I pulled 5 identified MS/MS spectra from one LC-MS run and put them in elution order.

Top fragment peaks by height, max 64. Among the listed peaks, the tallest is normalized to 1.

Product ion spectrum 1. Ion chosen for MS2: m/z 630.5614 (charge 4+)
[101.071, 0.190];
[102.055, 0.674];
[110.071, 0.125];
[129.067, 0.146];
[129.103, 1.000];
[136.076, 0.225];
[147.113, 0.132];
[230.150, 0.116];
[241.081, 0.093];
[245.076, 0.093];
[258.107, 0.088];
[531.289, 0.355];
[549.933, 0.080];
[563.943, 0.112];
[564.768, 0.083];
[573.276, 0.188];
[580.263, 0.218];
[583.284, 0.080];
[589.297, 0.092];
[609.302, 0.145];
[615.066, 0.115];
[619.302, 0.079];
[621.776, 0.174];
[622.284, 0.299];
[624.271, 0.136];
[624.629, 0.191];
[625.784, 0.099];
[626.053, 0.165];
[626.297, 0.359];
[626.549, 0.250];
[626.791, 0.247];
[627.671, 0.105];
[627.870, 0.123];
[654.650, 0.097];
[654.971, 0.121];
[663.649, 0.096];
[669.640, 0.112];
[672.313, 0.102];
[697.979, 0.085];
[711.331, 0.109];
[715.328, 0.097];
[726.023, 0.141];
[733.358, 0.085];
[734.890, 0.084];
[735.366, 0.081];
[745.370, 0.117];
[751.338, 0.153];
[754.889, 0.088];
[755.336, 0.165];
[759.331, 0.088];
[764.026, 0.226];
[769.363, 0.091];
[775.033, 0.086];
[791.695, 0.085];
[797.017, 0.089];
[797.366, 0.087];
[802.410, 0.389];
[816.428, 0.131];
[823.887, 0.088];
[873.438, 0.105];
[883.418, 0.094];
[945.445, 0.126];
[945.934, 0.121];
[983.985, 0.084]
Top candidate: TKDHASDGAQKSKEYAGDVAQNAK, probability 0.90
Modified residues: none
Elemental formula: C104H167N33O40
Bond coverage: 11 of 23
Order not shown by the fragments: T1-K2, D3-A5, S6-D7, G8-Q10, K11-K13, E14-Y15, A20-A23
Explained peaks:
[101.071, 0.190] immonium Q;
[102.055, 0.674] immonium E;
[110.071, 0.125] immonium H;
[129.067, 0.146] ?;
[129.103, 1.000] y1-H2O;
[136.076, 0.225] immonium Y;
[147.113, 0.132] y1;
[230.150, 0.116] b2;
[241.081, 0.093] ?;
[245.076, 0.093] ?;
[258.107, 0.088] ?;
[531.289, 0.355] y5;
[549.933, 0.080] ?;
[563.943, 0.112] ?;
[564.768, 0.083] ?;
[573.276, 0.188] b16^3;
[580.263, 0.218] ?;
[583.284, 0.080] y11^2;
[589.297, 0.092] ?;
[609.302, 0.145] ?;
[615.066, 0.115] ?;
[619.302, 0.079] ?;
[621.776, 0.174] ?;
[622.284, 0.299] b6-H2O;
[624.271, 0.136] ?;
[624.629, 0.191] ?;
[625.784, 0.099] ?;
[626.053, 0.165] precursor-H2O^4;
[626.297, 0.359] precursor-NH3^4;
[626.549, 0.250] precursor-NH3^4 M+1;
[626.791, 0.247] ?;
[627.671, 0.105] ?;
[627.870, 0.123] ?;
[654.650, 0.097] ?;
[654.971, 0.121] ?;
[663.649, 0.096] b19^3;
[669.640, 0.112] ?;
[672.313, 0.102] ?;
[697.979, 0.085] ?;
[711.331, 0.109] ?;
[715.328, 0.097] ?;
[726.023, 0.141] ?;
[733.358, 0.085] b14-H2O^2;
[734.890, 0.084] ?;
[735.366, 0.081] ?;
[745.370, 0.117] y7;
[751.338, 0.153] ?;
[754.889, 0.088] y14^2;
[755.336, 0.165] b7;
[759.331, 0.088] ?;
[764.026, 0.226] y22^3;
[769.363, 0.091] ?;
[775.033, 0.086] ?;
[791.695, 0.085] b23^3;
[797.017, 0.089] ?;
[797.366, 0.087] ?;
[802.410, 0.389] y8;
[816.428, 0.131] ?;
[823.887, 0.088] b15^2;
[873.438, 0.105] y9;
[883.418, 0.094] ?;
[945.445, 0.126] b18^2;
[945.934, 0.121] ?;
[983.985, 0.084] y19^2

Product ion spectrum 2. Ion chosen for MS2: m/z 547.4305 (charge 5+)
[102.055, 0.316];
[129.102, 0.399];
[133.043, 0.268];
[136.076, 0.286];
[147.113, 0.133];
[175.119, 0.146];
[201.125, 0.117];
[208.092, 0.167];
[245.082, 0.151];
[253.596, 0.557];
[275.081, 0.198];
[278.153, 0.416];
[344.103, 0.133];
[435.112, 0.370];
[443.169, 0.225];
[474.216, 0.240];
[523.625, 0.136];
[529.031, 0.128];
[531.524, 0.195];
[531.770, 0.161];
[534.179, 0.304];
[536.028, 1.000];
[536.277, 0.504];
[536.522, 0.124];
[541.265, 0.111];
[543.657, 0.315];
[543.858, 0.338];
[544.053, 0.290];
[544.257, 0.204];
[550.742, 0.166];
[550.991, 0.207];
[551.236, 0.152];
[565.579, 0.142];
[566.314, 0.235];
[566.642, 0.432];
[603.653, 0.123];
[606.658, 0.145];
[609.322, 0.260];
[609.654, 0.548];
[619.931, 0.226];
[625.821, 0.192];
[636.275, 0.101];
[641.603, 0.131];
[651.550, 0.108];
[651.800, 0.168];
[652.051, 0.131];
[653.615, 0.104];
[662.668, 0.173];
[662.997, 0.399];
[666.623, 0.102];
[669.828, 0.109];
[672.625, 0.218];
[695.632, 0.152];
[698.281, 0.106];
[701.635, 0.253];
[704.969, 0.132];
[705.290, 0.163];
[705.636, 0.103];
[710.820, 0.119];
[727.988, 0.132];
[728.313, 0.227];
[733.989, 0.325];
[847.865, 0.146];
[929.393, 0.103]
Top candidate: C(cam)NC(cam)VPSGTYGNKHEC(cam)PC(cam)YRDMK, probability 0.99
Modified residues: carbamidomethylation on C1, carbamidomethylation on C3, carbamidomethylation on C15 and carbamidomethylation on C17
Elemental formula: C110H169N35O37S5
Bond coverage: 11 of 21
Order not shown by the fragments: C1-N2, G10-K12, H13-D20
Explained peaks:
[102.055, 0.316] immonium E;
[129.102, 0.399] y1-H2O;
[133.043, 0.268] a1;
[136.076, 0.286] immonium Y;
[147.113, 0.133] y1;
[175.119, 0.146] ?;
[201.125, 0.117] ?;
[208.092, 0.167] ?;
[245.082, 0.151] ?;
[253.596, 0.557] ?;
[275.081, 0.198] b2;
[278.153, 0.416] y2;
[344.103, 0.133] ?;
[435.112, 0.370] b3;
[443.169, 0.225] ?;
[474.216, 0.240] ?;
[523.625, 0.136] ?;
[529.031, 0.128] ?;
[531.524, 0.195] ?;
[531.770, 0.161] ?;
[534.179, 0.304] b4;
[536.028, 1.000] ?;
[536.277, 0.504] ?;
[536.522, 0.124] ?;
[541.265, 0.111] ?;
[543.657, 0.315] ?;
[543.858, 0.338] ?;
[544.053, 0.290] ?;
[544.257, 0.204] ?;
[550.742, 0.166] ?;
[550.991, 0.207] ?;
[551.236, 0.152] ?;
[565.579, 0.142] y13^3;
[566.314, 0.235] ?;
[566.642, 0.432] ?;
[603.653, 0.123] ?;
[606.658, 0.145] ?;
[609.322, 0.260] ?;
[609.654, 0.548] ?;
[619.931, 0.226] y14^3;
[625.821, 0.192] ?;
[636.275, 0.101] ?;
[641.603, 0.131] ?;
[651.550, 0.108] ?;
[651.800, 0.168] ?;
[652.051, 0.131] ?;
[653.615, 0.104] y15^3;
[662.668, 0.173] ?;
[662.997, 0.399] ?;
[666.623, 0.102] ?;
[669.828, 0.109] ?;
[672.625, 0.218] y16^3;
[695.632, 0.152] ?;
[698.281, 0.106] y10^2;
[701.635, 0.253] y17^3;
[704.969, 0.132] ?;
[705.290, 0.163] ?;
[705.636, 0.103] ?;
[710.820, 0.119] ?;
[727.988, 0.132] ?;
[728.313, 0.227] ?;
[733.989, 0.325] y18^3;
[847.865, 0.146] y13^2;
[929.393, 0.103] y14^2

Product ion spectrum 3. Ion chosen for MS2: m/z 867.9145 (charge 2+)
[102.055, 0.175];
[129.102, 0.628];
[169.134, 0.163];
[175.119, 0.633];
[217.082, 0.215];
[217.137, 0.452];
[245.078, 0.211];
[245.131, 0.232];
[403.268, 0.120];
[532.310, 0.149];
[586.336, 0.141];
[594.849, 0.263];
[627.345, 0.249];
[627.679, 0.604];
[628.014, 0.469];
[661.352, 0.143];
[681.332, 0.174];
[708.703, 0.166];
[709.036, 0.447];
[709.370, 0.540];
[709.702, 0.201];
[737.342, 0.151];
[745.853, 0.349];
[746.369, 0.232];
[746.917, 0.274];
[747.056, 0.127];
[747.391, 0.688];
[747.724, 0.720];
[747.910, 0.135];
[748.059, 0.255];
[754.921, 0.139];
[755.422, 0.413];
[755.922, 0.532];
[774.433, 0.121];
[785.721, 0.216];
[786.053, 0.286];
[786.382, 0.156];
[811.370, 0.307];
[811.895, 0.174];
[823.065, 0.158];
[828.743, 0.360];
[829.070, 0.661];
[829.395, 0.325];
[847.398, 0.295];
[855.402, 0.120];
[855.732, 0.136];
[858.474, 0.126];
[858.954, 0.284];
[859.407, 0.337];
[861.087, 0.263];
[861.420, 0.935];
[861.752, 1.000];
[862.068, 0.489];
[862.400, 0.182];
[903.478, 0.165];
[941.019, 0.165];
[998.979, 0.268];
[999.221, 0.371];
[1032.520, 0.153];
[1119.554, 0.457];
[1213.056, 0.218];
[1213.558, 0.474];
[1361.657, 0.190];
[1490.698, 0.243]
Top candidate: IMENQSEELEEKQK, probability 0.99
Modified residues: none
Elemental formula: C71H119N19O29S
Bond coverage: 10 of 13
Order not shown by the fragments: N4-Q5, K12-K14
Explained peaks:
[102.055, 0.175] immonium E;
[129.102, 0.628] y1-H2O;
[169.134, 0.163] ?;
[175.119, 0.633] ?;
[217.082, 0.215] ?;
[217.137, 0.452] a2;
[245.078, 0.211] ?;
[245.131, 0.232] b2;
[403.268, 0.120] y3;
[532.310, 0.149] y4;
[586.336, 0.141] ?;
[594.849, 0.263] ?;
[627.345, 0.249] ?;
[627.679, 0.604] ?;
[628.014, 0.469] ?;
[661.352, 0.143] y5;
[681.332, 0.174] y11^2;
[708.703, 0.166] ?;
[709.036, 0.447] ?;
[709.370, 0.540] ?;
[709.702, 0.201] ?;
[737.342, 0.151] y12-NH3^2;
[745.853, 0.349] y12^2;
[746.369, 0.232] ?;
[746.917, 0.274] ?;
[747.056, 0.127] ?;
[747.391, 0.688] ?;
[747.724, 0.720] ?;
[747.910, 0.135] ?;
[748.059, 0.255] ?;
[754.921, 0.139] ?;
[755.422, 0.413] ?;
[755.922, 0.532] ?;
[774.433, 0.121] y6;
[785.721, 0.216] ?;
[786.053, 0.286] ?;
[786.382, 0.156] ?;
[811.370, 0.307] y13^2;
[811.895, 0.174] ?;
[823.065, 0.158] ?;
[828.743, 0.360] ?;
[829.070, 0.661] ?;
[829.395, 0.325] ?;
[847.398, 0.295] ?;
[855.402, 0.120] ?;
[855.732, 0.136] ?;
[858.474, 0.126] ?;
[858.954, 0.284] ?;
[859.407, 0.337] precursor-NH3^2;
[861.087, 0.263] ?;
[861.420, 0.935] ?;
[861.752, 1.000] ?;
[862.068, 0.489] ?;
[862.400, 0.182] ?;
[903.478, 0.165] y7;
[941.019, 0.165] ?;
[998.979, 0.268] ?;
[999.221, 0.371] ?;
[1032.520, 0.153] y8;
[1119.554, 0.457] y9;
[1213.056, 0.218] ?;
[1213.558, 0.474] ?;
[1361.657, 0.190] y11;
[1490.698, 0.243] y12

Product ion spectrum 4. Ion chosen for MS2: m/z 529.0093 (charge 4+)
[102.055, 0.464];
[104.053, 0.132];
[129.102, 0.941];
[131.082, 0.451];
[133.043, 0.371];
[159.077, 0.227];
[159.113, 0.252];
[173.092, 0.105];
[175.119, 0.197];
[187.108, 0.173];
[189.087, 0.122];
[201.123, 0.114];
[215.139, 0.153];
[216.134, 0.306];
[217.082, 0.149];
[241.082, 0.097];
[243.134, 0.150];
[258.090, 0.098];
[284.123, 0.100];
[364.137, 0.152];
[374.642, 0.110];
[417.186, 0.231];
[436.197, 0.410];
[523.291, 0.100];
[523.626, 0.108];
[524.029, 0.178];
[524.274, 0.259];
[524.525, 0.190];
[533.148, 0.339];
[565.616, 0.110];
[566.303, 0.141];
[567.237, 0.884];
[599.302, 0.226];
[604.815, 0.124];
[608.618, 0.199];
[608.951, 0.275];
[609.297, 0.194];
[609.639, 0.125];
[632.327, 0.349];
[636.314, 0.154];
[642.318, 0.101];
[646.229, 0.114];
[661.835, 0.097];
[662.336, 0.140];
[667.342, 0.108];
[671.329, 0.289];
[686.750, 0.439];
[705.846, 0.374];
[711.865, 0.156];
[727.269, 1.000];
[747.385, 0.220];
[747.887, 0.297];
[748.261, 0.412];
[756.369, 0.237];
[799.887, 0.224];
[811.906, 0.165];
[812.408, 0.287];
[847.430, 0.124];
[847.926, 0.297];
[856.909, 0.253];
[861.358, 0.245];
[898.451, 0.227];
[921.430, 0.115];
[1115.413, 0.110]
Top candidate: SAIENSTSDYDKEKLQER, probability 0.99
Modified residues: none
Elemental formula: C87H141N25O36
Bond coverage: 10 of 17
Order not shown by the fragments: S1-A2, D11-E17
Explained peaks:
[102.055, 0.464] immonium E;
[104.053, 0.132] ?;
[129.102, 0.941] ?;
[131.082, 0.451] a2;
[133.043, 0.371] ?;
[159.077, 0.227] b2;
[159.113, 0.252] ?;
[173.092, 0.105] ?;
[175.119, 0.197] y1;
[187.108, 0.173] ?;
[189.087, 0.122] ?;
[201.123, 0.114] ?;
[215.139, 0.153] ?;
[216.134, 0.306] ?;
[217.082, 0.149] ?;
[241.082, 0.097] ?;
[243.134, 0.150] ?;
[258.090, 0.098] ?;
[284.123, 0.100] ?;
[364.137, 0.152] ?;
[374.642, 0.110] ?;
[417.186, 0.231] ?;
[436.197, 0.410] ?;
[523.291, 0.100] y8^2;
[523.626, 0.108] ?;
[524.029, 0.178] ?;
[524.274, 0.259] ?;
[524.525, 0.190] ?;
[533.148, 0.339] ?;
[565.616, 0.110] ?;
[566.303, 0.141] ?;
[567.237, 0.884] ?;
[599.302, 0.226] ?;
[604.815, 0.124] y9^2;
[608.618, 0.199] ?;
[608.951, 0.275] ?;
[609.297, 0.194] ?;
[609.639, 0.125] ?;
[632.327, 0.349] ?;
[636.314, 0.154] ?;
[642.318, 0.101] ?;
[646.229, 0.114] ?;
[661.835, 0.097] ?;
[662.336, 0.140] y10^2;
[667.342, 0.108] ?;
[671.329, 0.289] ?;
[686.750, 0.439] ?;
[705.846, 0.374] y11^2;
[711.865, 0.156] ?;
[727.269, 1.000] ?;
[747.385, 0.220] ?;
[747.887, 0.297] ?;
[748.261, 0.412] ?;
[756.369, 0.237] y12^2;
[799.887, 0.224] y13^2;
[811.906, 0.165] ?;
[812.408, 0.287] ?;
[847.430, 0.124] ?;
[847.926, 0.297] ?;
[856.909, 0.253] y14^2;
[861.358, 0.245] ?;
[898.451, 0.227] ?;
[921.430, 0.115] y15^2;
[1115.413, 0.110] ?

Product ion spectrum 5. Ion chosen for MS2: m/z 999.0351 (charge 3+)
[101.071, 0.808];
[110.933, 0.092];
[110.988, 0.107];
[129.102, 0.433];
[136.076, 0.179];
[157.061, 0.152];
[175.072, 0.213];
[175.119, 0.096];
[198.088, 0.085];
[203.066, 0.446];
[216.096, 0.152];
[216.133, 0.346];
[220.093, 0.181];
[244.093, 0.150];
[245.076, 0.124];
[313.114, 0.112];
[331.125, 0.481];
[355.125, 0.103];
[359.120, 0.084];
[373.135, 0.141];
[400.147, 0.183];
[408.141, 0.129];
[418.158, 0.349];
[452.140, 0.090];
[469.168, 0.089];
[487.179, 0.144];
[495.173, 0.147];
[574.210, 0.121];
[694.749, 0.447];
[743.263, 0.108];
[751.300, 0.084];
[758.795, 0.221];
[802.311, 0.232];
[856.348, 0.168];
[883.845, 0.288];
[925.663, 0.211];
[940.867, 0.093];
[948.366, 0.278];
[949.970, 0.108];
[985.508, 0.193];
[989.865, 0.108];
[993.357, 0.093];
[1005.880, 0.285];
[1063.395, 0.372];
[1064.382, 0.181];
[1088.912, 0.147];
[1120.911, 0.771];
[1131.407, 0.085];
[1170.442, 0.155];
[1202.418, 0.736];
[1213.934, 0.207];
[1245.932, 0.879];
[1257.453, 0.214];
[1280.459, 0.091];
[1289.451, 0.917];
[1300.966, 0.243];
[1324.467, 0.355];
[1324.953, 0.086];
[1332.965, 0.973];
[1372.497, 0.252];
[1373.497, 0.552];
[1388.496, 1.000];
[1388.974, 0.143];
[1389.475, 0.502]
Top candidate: SDQSSSYDDDEYSKPC(cam)C(cam)DLC(cam)M(ox)C(cam)TR, probability 0.99
Modified residues: carbamidomethylation on C16, carbamidomethylation on C17, carbamidomethylation on C20, oxidation on M21 and carbamidomethylation on C22
Elemental formula: C115H175N33O51S5
Bond coverage: 16 of 23
Order not shown by the fragments: S1-D2, S5-Y7, P15-C16, C17-D18, C20-M21, C22-T23
Explained peaks:
[101.071, 0.808] immonium Q;
[110.933, 0.092] ?;
[110.988, 0.107] ?;
[129.102, 0.433] ?;
[136.076, 0.179] immonium Y;
[157.061, 0.152] ?;
[175.072, 0.213] a2;
[175.119, 0.096] y1;
[198.088, 0.085] internal QS-H2O;
[203.066, 0.446] b2;
[216.096, 0.152] internal QS;
[216.133, 0.346] internal SK;
[220.093, 0.181] ?;
[244.093, 0.150] internal DQ;
[245.076, 0.124] internal DE;
[313.114, 0.112] b3-H2O;
[331.125, 0.481] b3;
[355.125, 0.103] ?;
[359.120, 0.084] ?;
[373.135, 0.141] ?;
[400.147, 0.183] b4-H2O;
[408.141, 0.129] internal DEY;
[418.158, 0.349] b4;
[452.140, 0.090] ?;
[469.168, 0.089] ?;
[487.179, 0.144] b5-H2O;
[495.173, 0.147] internal DEYS;
[574.210, 0.121] b6-H2O;
[694.749, 0.447] y10^2;
[743.263, 0.108] y5;
[751.300, 0.084] ?;
[758.795, 0.221] y11^2;
[802.311, 0.232] y12^2;
[856.348, 0.168] y6;
[883.845, 0.288] y13^2;
[925.663, 0.211] ?;
[940.867, 0.093] ?;
[948.366, 0.278] y14^2;
[949.970, 0.108] ?;
[985.508, 0.193] ?;
[989.865, 0.108] ?;
[993.357, 0.093] precursor-NH3^3;
[1005.880, 0.285] y15^2;
[1063.395, 0.372] y16^2;
[1064.382, 0.181] ?;
[1088.912, 0.147] y17-CH4SO^2;
[1120.911, 0.771] y17^2;
[1131.407, 0.085] y8;
[1170.442, 0.155] ?;
[1202.418, 0.736] ?;
[1213.934, 0.207] ?;
[1245.932, 0.879] ?;
[1257.453, 0.214] ?;
[1280.459, 0.091] b21^2;
[1289.451, 0.917] ?;
[1300.966, 0.243] ?;
[1324.467, 0.355] y21-NH3^2;
[1324.953, 0.086] ?;
[1332.965, 0.973] ?;
[1372.497, 0.252] ?;
[1373.497, 0.552] ?;
[1388.496, 1.000] y10;
[1388.974, 0.143] ?;
[1389.475, 0.502] ?

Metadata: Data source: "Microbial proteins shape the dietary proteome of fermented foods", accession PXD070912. Proteins were subjected to digestion with trypsin. These are HCD spectra acquired on Orbitrap Exploris 480.